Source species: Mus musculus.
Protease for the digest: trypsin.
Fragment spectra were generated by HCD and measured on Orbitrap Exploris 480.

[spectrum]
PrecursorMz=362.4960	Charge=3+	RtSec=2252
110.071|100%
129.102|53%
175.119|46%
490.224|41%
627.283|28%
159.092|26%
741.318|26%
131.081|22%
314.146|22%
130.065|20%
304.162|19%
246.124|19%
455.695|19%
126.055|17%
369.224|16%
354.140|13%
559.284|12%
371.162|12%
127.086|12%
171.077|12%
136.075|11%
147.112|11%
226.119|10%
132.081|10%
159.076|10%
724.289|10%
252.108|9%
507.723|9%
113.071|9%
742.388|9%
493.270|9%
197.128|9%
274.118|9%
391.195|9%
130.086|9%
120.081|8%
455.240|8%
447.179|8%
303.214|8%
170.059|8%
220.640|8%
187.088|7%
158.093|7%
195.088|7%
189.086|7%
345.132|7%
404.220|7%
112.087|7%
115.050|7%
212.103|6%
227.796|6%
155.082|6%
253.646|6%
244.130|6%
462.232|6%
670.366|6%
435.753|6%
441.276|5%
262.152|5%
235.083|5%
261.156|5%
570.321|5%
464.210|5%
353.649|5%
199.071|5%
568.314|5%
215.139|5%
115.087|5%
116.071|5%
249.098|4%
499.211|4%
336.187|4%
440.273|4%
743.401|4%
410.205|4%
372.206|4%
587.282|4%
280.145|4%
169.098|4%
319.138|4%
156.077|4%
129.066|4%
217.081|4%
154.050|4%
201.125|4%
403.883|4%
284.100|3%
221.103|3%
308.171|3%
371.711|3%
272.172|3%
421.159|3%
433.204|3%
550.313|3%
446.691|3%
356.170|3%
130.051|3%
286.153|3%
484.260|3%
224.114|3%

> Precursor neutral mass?
1084.466 Da [(m/z − 1.00728) × 3].

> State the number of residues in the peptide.
9 residues long.

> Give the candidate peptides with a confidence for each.
ASWNHGEER, firm

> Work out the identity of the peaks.
175.119 y1 | 304.162 y2 | 433.204 y3 | 490.224 y4 | 627.283 y5 | 314.146 y5 2+ | 464.210 y7 2+ | 507.723 y8 2+ | 159.076 b2 | 158.093 y1-NH3 | 286.153 y2-H2O | 455.695 y7-NH3 2+ | 499.211 y8-NH3 2+ | 447.179 b8-H2O 2+ | 131.081 a2 | 195.088 internal HG | 224.114 internal NH-CO | 246.124 internal SW-CO | 252.108 internal NH | 274.118 internal SW | 110.071 H immonium | 112.087 R-NH3 immonium | 159.092 W immonium

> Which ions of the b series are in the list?
b2.

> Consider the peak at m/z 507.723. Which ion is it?
Peak at m/z 507.723, assigned y8 2+: the last 8 residues (SWNHGEER), charge 2+.